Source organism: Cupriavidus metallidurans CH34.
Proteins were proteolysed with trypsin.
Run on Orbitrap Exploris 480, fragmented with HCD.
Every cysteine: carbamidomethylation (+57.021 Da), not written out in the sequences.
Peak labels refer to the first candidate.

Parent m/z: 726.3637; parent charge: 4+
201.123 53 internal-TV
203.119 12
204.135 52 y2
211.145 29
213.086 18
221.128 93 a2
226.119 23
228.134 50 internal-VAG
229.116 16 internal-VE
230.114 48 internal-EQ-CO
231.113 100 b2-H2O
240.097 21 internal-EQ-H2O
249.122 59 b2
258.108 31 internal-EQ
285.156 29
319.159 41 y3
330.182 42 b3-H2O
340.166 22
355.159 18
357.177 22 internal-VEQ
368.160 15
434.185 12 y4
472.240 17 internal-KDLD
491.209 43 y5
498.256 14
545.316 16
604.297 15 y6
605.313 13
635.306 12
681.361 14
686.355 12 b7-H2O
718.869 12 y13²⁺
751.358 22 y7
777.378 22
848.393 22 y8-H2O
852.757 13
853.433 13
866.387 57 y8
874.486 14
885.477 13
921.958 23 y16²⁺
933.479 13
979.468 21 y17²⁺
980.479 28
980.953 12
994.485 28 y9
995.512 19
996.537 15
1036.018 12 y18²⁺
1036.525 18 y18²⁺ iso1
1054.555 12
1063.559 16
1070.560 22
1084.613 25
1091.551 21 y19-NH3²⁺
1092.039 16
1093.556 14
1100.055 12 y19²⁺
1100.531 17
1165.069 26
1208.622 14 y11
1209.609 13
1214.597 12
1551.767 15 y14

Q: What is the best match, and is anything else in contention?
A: FTVAGVEQIDYKDLDTLKDFIGDN[Deamidated]GK [almost certain, 99%]

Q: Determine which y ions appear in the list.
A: y2, y3, y4, y5, y6, y7, y8, y9, y11, y13, y14, y16, y17, y18 and y19.